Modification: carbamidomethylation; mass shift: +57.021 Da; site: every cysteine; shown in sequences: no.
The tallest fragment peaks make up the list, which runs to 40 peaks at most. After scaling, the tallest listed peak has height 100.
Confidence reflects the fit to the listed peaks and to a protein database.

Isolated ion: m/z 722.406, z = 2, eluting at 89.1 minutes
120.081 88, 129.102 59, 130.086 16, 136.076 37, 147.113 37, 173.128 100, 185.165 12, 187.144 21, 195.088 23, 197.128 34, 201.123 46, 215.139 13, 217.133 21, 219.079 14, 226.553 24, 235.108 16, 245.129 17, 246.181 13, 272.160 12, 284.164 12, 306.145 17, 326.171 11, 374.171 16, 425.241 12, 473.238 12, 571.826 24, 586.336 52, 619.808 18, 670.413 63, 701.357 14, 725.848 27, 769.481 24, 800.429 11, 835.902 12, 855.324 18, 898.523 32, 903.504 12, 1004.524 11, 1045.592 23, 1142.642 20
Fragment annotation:
147.113: y1
246.181: y2
670.413: y6
769.481: y7
898.523: y8
1045.592: y9
1142.642: y10
571.826: y10++
215.139: b2
129.102: y1-H2O
130.086: y1-NH3
197.128: b2-H2O
284.164: b3-H2O
187.144: a2
217.133: internal-PF-CO
245.129: internal-PF
326.171: internal-EVP
374.171: internal-PFE
425.241: internal-VPLD
473.238: internal-PFEV
120.081: immonium F
Proposed sequence: ITSPFEVPLDVVK (confidence 99%)
Modifications: none
Theoretical neutral mass: 1442.8021 Da
Matched intensity: 54%
Protein: DNA polymerase III subunit beta (Ferpe_1055, H9UCB9)
Residues: 79-91
Precursor neutral mass: 1442.797 Da
Residues whose order the peaks leave open: I1-T2, P8-V11
Likely interfering peptide: SIAYAIKVDEAGFVDPWGVK [z=3] - b2 201.123, b3 272.160, y5 586.336, y6 701.357, y7 800.429, y9 1004.524

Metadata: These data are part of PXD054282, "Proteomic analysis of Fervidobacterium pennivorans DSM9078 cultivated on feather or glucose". The material is from Fervidobacterium pennivorans DSM 9078. Conditions of this sample: strain: DSM 9078; genome: CP003260. Proteins were digested with trypsin. Instrument = Orbitrap Exploris 480.